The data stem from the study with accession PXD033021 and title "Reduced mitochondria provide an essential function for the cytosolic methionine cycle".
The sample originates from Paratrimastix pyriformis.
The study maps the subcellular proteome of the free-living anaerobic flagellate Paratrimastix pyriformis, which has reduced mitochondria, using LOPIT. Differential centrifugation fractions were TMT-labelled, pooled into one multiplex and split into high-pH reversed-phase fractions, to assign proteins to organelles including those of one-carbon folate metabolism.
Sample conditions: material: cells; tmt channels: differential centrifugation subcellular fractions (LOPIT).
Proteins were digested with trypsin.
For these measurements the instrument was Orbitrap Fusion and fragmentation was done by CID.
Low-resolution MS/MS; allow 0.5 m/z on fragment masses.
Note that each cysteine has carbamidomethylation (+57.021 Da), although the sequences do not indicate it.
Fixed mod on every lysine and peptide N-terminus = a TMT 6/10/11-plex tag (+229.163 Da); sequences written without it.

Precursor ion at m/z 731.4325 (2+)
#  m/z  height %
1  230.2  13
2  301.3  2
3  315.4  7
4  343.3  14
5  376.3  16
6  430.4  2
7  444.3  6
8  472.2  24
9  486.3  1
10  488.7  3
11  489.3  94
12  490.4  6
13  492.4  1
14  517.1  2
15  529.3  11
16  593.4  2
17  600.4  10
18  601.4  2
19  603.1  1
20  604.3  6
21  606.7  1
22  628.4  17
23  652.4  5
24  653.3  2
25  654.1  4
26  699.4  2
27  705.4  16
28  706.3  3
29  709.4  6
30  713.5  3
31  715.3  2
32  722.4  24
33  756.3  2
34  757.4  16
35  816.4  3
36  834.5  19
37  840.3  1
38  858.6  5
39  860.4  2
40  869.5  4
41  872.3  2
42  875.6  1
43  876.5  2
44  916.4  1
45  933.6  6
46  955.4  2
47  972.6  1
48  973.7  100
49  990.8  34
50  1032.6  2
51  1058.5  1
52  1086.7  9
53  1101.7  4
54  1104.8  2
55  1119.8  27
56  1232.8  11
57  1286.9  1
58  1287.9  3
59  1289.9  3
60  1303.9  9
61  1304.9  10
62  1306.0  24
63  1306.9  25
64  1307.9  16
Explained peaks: {"y1 +K": 376.3, "y2 +L": 489.3, "y3 +D": 604.3, "y4 +T": 705.4, "y5 +E": 834.5, "y6 +V": 933.6, "y7 +G": 990.8, "y8 +E": 1119.8, "b1 +L": 343.3, "b2 +E": 472.2, "b3 +G": 529.3, "b4 +V": 628.4, "b5 +E": 757.4, "b6 +T": 858.6, "b7 +D": 973.7, "b8 +L": 1086.7, "y5-H2O": 816.4, "y8-H2O": 1101.7, "b7-H2O": 955.4, "a1": 315.4, "a2": 444.3, "a4": 600.4, "p-H2O(2+)": 722.4, "y2 13C": 490.4, "y4 13C": 706.3}
Top candidate: LEGVETDLK
P(correct): 99%
Elemental formula: C59[13C]8H114N12[15N]2O21
Calculated mass: 1460.8492 Da
Explained intensity: 73%
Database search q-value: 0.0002
Protein's organism: Paratrimastix pyriformis
Precursor neutral mass: 1460.850 Da
Stretches of unproven order: none